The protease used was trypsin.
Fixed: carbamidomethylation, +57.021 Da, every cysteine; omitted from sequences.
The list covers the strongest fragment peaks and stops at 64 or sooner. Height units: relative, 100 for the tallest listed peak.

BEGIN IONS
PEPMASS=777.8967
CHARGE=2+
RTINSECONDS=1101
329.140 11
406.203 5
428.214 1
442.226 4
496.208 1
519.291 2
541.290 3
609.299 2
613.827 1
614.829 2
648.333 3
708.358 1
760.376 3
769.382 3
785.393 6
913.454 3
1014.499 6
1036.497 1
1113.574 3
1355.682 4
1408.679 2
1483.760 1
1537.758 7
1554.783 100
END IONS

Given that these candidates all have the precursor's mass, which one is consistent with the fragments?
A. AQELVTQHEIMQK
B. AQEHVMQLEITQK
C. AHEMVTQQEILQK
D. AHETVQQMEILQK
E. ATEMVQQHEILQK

Final answer: A, AQELVTQHEIMQK.

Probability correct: 99%
Ion assignments: b3 (329.140) | y3 (406.203) | b4 (442.226) | internal TQHE (496.208) | y4 (519.291) | b5 (541.290) | y10^2+ (613.827) | y5 (648.333) | p-17^2+ (769.382) | y6 (785.393) | y7 (913.454) | y8 (1014.499) | b9 (1036.497) | y9 (1113.574) | y11 (1355.682) | b12 (1408.679) | y12 (1483.760) | p (1554.783)